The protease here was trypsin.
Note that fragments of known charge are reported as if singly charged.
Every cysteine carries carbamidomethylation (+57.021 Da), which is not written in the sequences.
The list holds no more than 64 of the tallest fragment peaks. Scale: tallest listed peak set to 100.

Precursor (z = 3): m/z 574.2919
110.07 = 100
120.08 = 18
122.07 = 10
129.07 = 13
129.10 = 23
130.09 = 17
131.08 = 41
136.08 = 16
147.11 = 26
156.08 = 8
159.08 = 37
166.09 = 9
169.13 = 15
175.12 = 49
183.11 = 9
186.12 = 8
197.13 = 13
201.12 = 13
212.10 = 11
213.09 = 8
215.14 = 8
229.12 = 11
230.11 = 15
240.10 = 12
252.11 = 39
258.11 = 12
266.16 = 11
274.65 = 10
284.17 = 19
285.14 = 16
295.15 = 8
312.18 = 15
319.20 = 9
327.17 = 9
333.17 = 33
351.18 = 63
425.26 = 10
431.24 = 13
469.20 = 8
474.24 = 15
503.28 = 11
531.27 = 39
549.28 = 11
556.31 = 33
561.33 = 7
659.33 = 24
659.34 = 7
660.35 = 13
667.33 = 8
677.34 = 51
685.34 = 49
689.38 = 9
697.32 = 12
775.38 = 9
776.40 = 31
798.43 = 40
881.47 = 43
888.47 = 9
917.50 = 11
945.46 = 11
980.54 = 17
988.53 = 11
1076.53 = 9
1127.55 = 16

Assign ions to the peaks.
imm H at 110.07; int. VP-CO at 169.13; y1 at 175.12; int. VP at 197.13; int. TQ-H2O at 212.10; int. TQ at 230.11; b2 at 252.11; y2-NH3 at 295.15; y2 at 312.18; b3-H2O at 333.17; b3 at 351.18; y3 at 425.26; b5-H2O at 531.27; b5 at 549.28; y4 at 556.31; b6-H2O at 659.33; y5-H2O at 667.33; b6 at 677.34; y5 at 685.34; b7 at 776.40; y6 at 798.43; y7-CH4SO at 881.47; y7 at 945.46; y8-CH4SO at 980.54

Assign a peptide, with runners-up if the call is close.
HNVPTQVM[+15.9949]IEMLHR (prob. 99%)